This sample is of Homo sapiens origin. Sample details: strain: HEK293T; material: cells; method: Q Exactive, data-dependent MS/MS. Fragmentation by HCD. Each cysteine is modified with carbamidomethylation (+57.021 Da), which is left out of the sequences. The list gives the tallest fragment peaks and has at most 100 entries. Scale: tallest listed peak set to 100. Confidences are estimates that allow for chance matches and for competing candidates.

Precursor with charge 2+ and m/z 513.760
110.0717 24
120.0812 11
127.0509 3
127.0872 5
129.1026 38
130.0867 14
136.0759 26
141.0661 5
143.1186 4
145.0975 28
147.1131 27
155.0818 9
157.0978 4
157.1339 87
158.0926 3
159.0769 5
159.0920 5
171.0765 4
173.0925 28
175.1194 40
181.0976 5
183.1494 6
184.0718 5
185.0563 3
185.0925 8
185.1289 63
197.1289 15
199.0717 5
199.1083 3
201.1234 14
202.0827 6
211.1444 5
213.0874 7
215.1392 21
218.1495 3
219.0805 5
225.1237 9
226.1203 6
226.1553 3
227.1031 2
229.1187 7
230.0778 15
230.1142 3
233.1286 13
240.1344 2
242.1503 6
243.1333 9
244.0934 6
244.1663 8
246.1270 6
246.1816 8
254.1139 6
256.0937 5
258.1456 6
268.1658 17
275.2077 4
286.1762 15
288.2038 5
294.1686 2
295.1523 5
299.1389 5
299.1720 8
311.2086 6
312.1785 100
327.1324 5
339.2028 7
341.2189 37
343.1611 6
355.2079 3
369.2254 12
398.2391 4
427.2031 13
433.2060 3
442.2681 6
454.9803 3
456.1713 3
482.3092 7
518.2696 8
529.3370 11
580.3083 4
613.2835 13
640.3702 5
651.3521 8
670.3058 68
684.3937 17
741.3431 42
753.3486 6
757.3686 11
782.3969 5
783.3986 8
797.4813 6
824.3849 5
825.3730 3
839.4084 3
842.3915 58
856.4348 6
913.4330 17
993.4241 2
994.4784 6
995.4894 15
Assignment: LATAGWDHR (99%)
Modifications: none; Chemical formula: C45H67N15O13; Calculated monoisotopic mass: 1025.5043 Da; Cleavages seen: 8 of 8; Protein: Guanine nucleotide-binding protein subunit beta-like protein 1 (GNB1L, Q9BYB4); Position in protein: 268-276
Labelled peaks: 175.1194 (y_1), 312.1785 (y_2), 427.2031 (y_3), 613.2835 (y_4), 670.3058 (y_5), 741.3431 (y_6), 842.3915 (y_7), 913.4330 (y_8), 185.1289 (b_2), 286.1762 (b_3), 158.0926 (y_1-NH3), 294.1686 (y_2-H2O), 295.1523 (y_2-NH3), 824.3849 (y_7-H2O), 268.1658 (b_3-H2O), 339.2028 (b_4-H2O), 157.1339 (a_2), 145.0975 (int. AT-CO), 155.0818 (int. AT-H2O), 173.0925 (int. AT), 230.1142 (int. TAG), 110.0717 (Imm-H), 159.0920 (Imm-W)